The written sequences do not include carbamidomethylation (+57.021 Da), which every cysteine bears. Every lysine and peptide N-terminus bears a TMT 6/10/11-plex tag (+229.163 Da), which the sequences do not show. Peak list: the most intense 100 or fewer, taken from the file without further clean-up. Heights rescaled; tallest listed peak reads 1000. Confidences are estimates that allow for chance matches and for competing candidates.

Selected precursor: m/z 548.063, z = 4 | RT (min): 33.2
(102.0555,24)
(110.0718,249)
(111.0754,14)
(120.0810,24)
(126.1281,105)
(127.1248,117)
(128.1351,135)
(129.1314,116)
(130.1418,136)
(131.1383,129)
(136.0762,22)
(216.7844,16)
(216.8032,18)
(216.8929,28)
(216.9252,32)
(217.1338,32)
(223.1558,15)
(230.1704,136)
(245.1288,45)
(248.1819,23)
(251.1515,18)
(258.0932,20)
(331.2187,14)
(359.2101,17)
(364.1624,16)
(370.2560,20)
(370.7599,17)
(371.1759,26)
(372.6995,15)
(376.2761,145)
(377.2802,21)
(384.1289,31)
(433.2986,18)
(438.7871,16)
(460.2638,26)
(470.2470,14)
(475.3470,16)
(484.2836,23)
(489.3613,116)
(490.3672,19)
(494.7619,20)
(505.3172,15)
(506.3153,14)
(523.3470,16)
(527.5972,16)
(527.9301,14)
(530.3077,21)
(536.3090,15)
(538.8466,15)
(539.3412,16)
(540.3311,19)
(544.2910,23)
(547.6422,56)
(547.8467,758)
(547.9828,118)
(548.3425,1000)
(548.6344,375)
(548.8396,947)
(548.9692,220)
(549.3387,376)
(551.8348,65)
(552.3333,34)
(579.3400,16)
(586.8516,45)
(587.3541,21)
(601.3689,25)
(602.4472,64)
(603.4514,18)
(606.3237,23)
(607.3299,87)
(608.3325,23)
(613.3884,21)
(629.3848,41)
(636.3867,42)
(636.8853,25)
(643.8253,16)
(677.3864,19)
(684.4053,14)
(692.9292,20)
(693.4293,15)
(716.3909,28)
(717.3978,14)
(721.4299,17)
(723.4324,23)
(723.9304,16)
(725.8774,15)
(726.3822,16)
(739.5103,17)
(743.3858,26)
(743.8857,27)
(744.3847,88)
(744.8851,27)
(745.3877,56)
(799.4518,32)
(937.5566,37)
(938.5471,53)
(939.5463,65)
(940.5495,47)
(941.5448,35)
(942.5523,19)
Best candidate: ETFHPFVPEHHLIK (confident)
Modifications: only the fixed ones | Formula: C99[13C]8H159N23[15N]2O24 | Theoretical neutral mass: 2188.2199 Da | Matched intensity: 32% | Bond coverage: 11 of 13 | Observed mass: 2188.223 Da
Assigned peaks:
mz,ion
110.0718,immonium H
376.2761,y1
230.1704,tag ion
130.1418,reporter ion
128.1351,reporter ion
131.1383,reporter ion
127.1248,reporter ion
129.1314,reporter ion
489.3613,y2
126.1281,reporter ion
744.3847,b4
607.3299,b3
551.8348,y7 2+
602.4472,y3
745.3877,b4 isotope
245.1288,int PF
552.3333,y7 2+ isotope
217.1338,int PF-CO
460.2638,b2
601.3689,y8 2+
120.0810,immonium F
102.0555,immonium E
608.3325,b3 isotope
544.2910,b7 2+
723.4324,y10 2+
377.2802,y1 isotope
494.7619,b6 2+
370.2560,y4 2+
490.3672,y2 isotope
603.4514,y3 isotope
251.1515,int HL
370.7599,y4 2+ isotope
739.5103,y4
359.2101,b1
723.9304,y10 2+ isotope
364.1624,int PEH
579.3400,a3
438.7871,y5 2+
726.3822,b4-H2O
223.1558,int HL-CO
372.6995,b4 2+
725.8774,b10 2+
111.0754,immonium H isotope
331.2187,a1

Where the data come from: Sample origin: Rattus norvegicus. Experimental condition: material: adenohypophysis; multiplexed conditions: negative control and GnRH (gonadorelin) treated. Proteins were subjected to digestion with trypsin. Instrument and fragmentation method: Q Exactive HF, HCD.